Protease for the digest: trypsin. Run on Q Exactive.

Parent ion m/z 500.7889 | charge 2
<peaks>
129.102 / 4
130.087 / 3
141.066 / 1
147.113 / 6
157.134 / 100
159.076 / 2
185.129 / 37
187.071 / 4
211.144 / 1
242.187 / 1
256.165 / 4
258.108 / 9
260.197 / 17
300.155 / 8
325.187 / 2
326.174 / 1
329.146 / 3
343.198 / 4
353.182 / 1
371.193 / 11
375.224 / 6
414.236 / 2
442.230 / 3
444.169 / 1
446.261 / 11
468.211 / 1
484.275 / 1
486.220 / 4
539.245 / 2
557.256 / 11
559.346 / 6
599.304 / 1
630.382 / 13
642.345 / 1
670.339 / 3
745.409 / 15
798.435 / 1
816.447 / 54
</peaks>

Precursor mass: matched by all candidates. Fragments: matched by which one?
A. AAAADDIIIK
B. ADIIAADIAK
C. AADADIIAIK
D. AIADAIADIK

It is D, AIADAIADIK. Count of matched b and y ions: 2 for A, 6 for B, 7 for C and 12 for D.

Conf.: 0.99
Fragment ions:
mz,ion
129.10,y1-H2O+
130.09,y1-NH3+
147.11,y1+
157.13,a2+
159.08,internal AD-CO
185.13,b2+
187.07,internal AD
242.19,y2-H2O+
256.17,b3+
258.11,internal ADA
260.20,y2+
300.16,internal IAD
343.20,a4+
353.18,b4-H2O+
371.19,b4+
375.22,y3+
414.24,a5+
442.23,b5+
446.26,y4+
559.35,y5+
630.38,y6+
745.41,y7+
798.44,y8-H2O+
816.45,y8+